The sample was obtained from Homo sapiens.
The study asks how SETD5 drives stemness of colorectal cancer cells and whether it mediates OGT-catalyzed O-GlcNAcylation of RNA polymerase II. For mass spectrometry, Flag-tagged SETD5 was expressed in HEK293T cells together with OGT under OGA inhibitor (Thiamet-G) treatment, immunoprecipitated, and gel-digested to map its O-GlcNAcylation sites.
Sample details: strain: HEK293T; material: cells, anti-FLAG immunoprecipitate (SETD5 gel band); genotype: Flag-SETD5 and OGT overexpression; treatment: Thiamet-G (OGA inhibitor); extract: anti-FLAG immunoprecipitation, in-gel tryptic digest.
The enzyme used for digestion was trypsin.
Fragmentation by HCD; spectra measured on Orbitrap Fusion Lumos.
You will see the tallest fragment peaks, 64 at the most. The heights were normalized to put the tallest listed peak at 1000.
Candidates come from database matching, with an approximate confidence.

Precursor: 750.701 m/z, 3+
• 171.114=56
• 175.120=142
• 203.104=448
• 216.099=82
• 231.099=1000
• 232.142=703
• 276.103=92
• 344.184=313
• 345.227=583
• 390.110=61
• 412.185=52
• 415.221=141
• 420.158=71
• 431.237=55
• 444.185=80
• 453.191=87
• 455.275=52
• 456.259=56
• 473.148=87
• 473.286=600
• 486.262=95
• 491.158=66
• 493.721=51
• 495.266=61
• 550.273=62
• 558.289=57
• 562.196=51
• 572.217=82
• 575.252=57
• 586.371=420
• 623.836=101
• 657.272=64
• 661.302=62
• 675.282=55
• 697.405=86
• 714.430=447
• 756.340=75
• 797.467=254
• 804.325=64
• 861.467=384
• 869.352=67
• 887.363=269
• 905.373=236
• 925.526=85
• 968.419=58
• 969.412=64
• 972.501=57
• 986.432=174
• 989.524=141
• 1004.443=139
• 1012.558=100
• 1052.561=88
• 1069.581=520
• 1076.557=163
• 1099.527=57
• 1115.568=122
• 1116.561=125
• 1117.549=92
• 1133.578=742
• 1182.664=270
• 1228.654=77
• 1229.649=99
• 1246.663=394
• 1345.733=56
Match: TELAC[+57.0215]N[+0.9840]NTVIGSQM[+15.9949]QLQLGR
Probability correct: 0.55
Next best: TELAC[+57.0215]NN[+0.9840]TVIGSQM[+15.9949]QLQLGR (0.45)
Too few site-determining ions to place the modification firmly.
Protein match: Histone-lysine N-methyltransferase SETD5 (SETD5, Q9C0A6); Position in protein: 256-275; Observed mass: 2249.081 Da
Explained peaks, taking the likeliest candidate: int. IG (171.114); y1 (175.120); a2 (203.104); int. NT (216.099); b2 (231.099); y2 (232.142); int. QM[+15.9949] (276.103); b3 (344.184); y3 (345.227); int. C[+57.0215]N[+0.9840]N (390.110); b4 (415.221); int. GSQM[+15.9949] (420.158); y7²⁺ (431.237); y4-H2O (455.275); y4-NH3 (456.259); y4 (473.286); int. C[+57.0215]N[+0.9840]NT (491.158); y8²⁺ (495.266); y10-H2O²⁺ (558.289); b5 (575.252); y5 (586.371); y11²⁺ (623.836); y6-NH3 (697.405); y6 (714.430); y7-CH4SO (797.467); b7 (804.325); y7 (861.467); b8-H2O (887.363); b8 (905.373); y8-CH4SO (925.526); y8-NH3 (972.501); b9-H2O (986.432); y8 (989.524); b9 (1004.443); y9-CH4SO (1012.558); y10-CH4SO (1069.581); y9 (1076.557); y10-H2O (1115.568); y10-NH3 (1116.561); y10 (1133.578); y11-CH4SO (1182.664); y11-H2O (1228.654); y11-NH3 (1229.649); y11 (1246.663); y12 (1345.733)